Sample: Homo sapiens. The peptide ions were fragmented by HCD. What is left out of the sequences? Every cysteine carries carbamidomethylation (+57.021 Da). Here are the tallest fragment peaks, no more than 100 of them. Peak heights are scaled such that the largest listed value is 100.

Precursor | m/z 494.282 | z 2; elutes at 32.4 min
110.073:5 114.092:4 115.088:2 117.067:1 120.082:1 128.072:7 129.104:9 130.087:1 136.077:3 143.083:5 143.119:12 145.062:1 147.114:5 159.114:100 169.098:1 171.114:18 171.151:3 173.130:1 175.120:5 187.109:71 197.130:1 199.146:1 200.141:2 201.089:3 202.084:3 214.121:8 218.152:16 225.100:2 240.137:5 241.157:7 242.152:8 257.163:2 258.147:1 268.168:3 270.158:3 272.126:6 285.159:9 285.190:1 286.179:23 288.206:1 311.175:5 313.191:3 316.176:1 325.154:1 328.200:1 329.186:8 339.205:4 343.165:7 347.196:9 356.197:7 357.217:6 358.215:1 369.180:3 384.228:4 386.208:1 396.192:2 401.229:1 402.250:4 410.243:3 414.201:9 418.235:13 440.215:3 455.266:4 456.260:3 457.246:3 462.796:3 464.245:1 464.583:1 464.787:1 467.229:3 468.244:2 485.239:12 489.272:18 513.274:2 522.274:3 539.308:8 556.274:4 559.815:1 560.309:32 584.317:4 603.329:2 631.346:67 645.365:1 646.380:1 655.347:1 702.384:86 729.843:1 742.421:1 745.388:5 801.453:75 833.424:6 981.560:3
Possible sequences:
1. SVVAAAAAEAK	very strong
Formula: C42H74N12O15
Theoretical neutral mass: 986.5397 Da
Matched intensity: 79%
Labelled peaks: 147.11 y1, 218.15 y2, 347.20 y3, 418.24 y4, 489.27 y5, 560.31 y6, 631.35 y7, 316.18 y7++, 702.38 y8, 801.45 y9, 401.23 y9++, 187.11 b2, 286.18 b3, 357.22 b4, 129.10 y1-H2O, 130.09 y1-NH3, 200.14 y2-H2O, 329.19 y3-H2O, 169.10 b2-H2O, 268.17 b3-H2O, 339.21 b4-H2O, 410.24 b5-H2O, 159.11 a2, 115.09 int AA-CO, 143.08 int AA, 143.12 int VA-CO, 171.11 int VA, 171.15 int VV-CO, 199.15 int VV, 201.09 int AE, 214.12 int AAA, 242.15 int VAA, 272.13 int AAE, 285.16 int AAAA, 313.19 int VAAA, 343.17 int AAAE